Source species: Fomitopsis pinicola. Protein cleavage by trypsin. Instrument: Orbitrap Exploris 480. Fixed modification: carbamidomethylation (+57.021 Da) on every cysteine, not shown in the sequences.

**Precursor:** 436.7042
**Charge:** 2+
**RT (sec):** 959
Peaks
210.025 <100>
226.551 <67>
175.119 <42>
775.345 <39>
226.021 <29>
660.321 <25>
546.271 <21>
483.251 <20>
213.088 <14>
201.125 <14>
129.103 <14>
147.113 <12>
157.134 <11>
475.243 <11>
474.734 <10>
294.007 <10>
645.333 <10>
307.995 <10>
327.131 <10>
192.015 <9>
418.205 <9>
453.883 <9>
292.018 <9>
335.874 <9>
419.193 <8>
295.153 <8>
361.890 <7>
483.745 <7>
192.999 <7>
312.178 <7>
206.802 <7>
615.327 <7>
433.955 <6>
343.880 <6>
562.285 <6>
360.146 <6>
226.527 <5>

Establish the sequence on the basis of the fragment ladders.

Given a precursor m/z of 436.7042 and a charge of 2+, the neutral mass equals 871.394 Da.

With water plus a proton (19.018) as the starting point, the y ladder from the C-terminus reads:
y1 175.119: +156.101 = R
y2 312.178: +137.059 = H
y3 475.243: +163.065 = Y
y4 546.271: +71.028 = A
y5 660.321: +114.050 = N
y6 775.345: +115.024 = D
Difference between MH+ and the last y ion: 97.06 = P

From a start of one proton (1.007), the b ions read from the N-terminal end:
b2 213.088: +212.081 = possibly D + P (order not shown)
b3 327.131: +114.043 = N

The peptide assignment is PDNAYHR, for which the calculated mass is 871.394 Da.

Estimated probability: 99%
Fragment assignments: 175.119 (y1), 213.088 (b2), 295.153 (y2-NH3), 312.178 (y2), 327.131 (b3), 475.243 (y3), 546.271 (y4), 660.321 (y5), 775.345 (y6)